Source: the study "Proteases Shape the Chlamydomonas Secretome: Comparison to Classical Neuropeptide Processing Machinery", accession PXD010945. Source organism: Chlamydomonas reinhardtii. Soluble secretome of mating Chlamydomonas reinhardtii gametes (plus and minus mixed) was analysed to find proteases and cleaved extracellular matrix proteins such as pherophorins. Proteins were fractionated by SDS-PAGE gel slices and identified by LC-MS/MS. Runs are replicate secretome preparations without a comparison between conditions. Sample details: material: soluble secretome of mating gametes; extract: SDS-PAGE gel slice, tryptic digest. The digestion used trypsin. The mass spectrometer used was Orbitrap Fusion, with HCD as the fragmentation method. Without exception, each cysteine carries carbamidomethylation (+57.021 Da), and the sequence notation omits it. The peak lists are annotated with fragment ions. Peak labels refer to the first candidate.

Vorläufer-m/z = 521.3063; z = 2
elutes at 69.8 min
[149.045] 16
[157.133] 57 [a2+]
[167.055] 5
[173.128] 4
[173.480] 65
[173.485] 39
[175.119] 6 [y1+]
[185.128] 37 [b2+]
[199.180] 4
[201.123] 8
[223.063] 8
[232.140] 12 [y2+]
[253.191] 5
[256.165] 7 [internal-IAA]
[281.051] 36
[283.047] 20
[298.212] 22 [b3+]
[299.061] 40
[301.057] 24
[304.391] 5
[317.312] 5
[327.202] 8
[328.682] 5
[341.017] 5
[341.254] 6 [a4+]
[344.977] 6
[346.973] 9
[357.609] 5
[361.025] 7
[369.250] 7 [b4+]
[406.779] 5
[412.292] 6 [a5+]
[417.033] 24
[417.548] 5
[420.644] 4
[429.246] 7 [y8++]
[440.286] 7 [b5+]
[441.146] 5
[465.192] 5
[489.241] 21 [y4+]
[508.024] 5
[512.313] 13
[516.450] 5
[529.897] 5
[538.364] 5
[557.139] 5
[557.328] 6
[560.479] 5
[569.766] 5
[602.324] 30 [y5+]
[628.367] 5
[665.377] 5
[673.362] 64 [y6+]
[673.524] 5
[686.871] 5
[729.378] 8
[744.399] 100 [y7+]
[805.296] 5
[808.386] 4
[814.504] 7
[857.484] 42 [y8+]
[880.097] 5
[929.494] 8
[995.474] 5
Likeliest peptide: ALIAALQEGR (secure, 99%)
PTMs: none | Formula: C45H80N14O14 | Precursor mass error: +0.2 ppm | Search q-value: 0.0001 | From protein: D-isomer specific 2-hydroxyacid dehydrogenase NAD-binding domain-containing protein (CHLRE_16g689700v5, A0A2K3CU69) | Location: 306-315 | Taxon: Chlamydomonas reinhardtii | Residues the ladder does not order: A1-L2, Q7-E8